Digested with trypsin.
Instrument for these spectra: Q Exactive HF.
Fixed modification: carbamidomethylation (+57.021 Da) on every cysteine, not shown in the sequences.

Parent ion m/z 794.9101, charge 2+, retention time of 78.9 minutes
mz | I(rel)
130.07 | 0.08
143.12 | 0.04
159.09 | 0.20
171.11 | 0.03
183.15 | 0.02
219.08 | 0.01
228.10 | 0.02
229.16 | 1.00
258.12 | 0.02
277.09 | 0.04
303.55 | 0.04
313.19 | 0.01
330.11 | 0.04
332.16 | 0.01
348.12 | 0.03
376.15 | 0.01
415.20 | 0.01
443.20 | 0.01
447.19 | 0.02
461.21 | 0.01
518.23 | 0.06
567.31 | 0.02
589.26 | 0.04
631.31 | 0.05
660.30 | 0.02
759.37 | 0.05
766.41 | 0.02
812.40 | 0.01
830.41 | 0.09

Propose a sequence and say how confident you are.
AVEM[Oxidation]ALQAWSSAVPL
Estimated probability: 99%
Could also be: none

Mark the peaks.
229.16 y2, 171.11 b2, 447.19 b4, 518.23 b5, 631.31 b6, 759.37 b7, 830.41 b8, 567.31 b6-CH4SO, 766.41 b8-CH4SO, 812.40 b8-H2O, 143.12 a2, 219.08 internal M[Oxidation]A, 258.12 internal AW, 277.09 internal EM[Oxidation], 313.19 internal ALQ, 330.11 internal EM[Oxidation]A-H2O, 332.16 internal M[Oxidation]AL, 348.12 internal EM[Oxidation]A, 376.15 internal VEM[Oxidation], 461.21 internal EM[Oxidation]AL, 159.09 immonium W

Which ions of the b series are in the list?
b2, b4, b5, b6, b7 and b8.

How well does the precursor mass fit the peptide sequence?
Referenced to the computed m/z of 794.9056, the error is +5.6 ppm.

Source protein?
Matrix metallopeptidase 20 (MMP20, F7BFH0), residues 141 to 155.

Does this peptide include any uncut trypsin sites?
The peptide contains none.